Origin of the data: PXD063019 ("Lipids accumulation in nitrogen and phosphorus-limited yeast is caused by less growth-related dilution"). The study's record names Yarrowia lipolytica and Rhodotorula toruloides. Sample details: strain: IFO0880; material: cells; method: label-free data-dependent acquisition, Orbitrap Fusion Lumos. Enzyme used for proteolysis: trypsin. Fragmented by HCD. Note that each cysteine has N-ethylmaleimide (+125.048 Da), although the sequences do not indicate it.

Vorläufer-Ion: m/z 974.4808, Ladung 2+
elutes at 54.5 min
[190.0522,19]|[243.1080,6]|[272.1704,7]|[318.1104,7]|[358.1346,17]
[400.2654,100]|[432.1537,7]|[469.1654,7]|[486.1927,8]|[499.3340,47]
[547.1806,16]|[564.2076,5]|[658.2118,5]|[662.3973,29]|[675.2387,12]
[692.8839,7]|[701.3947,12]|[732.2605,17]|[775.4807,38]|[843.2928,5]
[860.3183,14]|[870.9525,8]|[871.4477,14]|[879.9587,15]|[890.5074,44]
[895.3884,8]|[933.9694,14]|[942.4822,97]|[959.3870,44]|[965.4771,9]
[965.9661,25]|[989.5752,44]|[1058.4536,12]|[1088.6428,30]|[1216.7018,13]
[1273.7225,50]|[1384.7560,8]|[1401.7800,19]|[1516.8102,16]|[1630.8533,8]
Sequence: (ac)-M(ox)QNDQGQVVDLYVPRK
Reliability: 99%
Elemental formula: C83H134N24O28S
Error: -2.5 ppm
Explained intensity: 96%
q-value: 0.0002
Observed mass: 1946.947 Da
Order not shown by the fragments: P14-K16
Identified fragments:
190.0522 b(1)
243.1080 internal QN
318.1104 b(2)
358.1346 internal QND
400.2654 y(3)
432.1537 b(3)
486.1927 internal QNDQ
499.3340 y(4)
547.1806 b(4)
658.2118 b(5)-17
662.3973 y(5)
675.2387 b(5)
692.8839 y(12)-17^2
701.3947 y(12)^2
732.2605 b(6)
775.4807 y(6)
843.2928 b(7)-17
860.3183 b(7)
870.9525 y(15)-18^2
871.4477 y(15)-17^2
879.9587 y(15)^2
890.5074 y(7)
895.3884 b(8)-64
942.4822 prec-64^2
959.3870 b(8)
965.4771 prec-18^2
965.9661 prec-17^2
989.5752 y(8)
1058.4536 b(9)
1088.6428 y(9)
1216.7018 y(10)
1273.7225 y(11)
1384.7560 y(12)-17
1401.7800 y(12)
1516.8102 y(13)
1630.8533 y(14)